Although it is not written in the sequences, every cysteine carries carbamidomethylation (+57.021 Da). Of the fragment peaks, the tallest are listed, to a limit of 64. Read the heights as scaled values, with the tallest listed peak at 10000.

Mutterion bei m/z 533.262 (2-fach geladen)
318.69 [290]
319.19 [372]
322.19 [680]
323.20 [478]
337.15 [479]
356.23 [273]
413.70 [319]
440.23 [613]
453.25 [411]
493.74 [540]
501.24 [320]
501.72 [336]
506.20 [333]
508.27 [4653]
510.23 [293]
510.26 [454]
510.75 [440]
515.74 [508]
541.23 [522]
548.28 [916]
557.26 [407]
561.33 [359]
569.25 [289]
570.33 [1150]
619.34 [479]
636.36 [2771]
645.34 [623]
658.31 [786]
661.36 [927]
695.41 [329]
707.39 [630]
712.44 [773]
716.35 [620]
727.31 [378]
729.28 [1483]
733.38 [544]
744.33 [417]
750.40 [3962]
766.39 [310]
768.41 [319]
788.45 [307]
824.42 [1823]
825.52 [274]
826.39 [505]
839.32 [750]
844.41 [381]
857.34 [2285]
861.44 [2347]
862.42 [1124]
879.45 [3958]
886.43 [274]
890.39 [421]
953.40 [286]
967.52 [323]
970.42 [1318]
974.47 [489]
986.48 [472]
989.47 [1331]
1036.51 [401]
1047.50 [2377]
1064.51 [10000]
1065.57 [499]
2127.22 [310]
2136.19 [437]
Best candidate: GEENKWFR
Match probability: 99%
Explained intensity: 36% | Cleavages seen: 5 of 7 | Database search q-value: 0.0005 | Neutral mass: 1064.509 Da | Order not shown by the fragments: G1-E2, F7-R8
Ions assigned:
mz,ion
318.69,y4++
322.19,y2
440.23,y6++
508.27,y3
541.23,b5-NH3
619.34,y4-NH3
636.36,y4
727.31,b6-NH3
733.38,y5-NH3
744.33,b6
750.40,y5
861.44,y6-H2O
862.42,y6-NH3
879.45,y6

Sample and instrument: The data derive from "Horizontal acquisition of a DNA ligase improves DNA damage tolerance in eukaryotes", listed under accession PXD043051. Source species: Adineta vaga. Bdelloid rotifer Adineta vaga was exposed to X-ray radiation and its soluble proteome was compared with non-irradiated animals at several times after irradiation. The aim was to find proteins induced by ionizing radiation, such as a horizontally acquired DNA ligase. Experimental condition: material: whole animal soluble protein extract. The digest was prepared with trypsin. Acquisition was done on timsTOF Pro.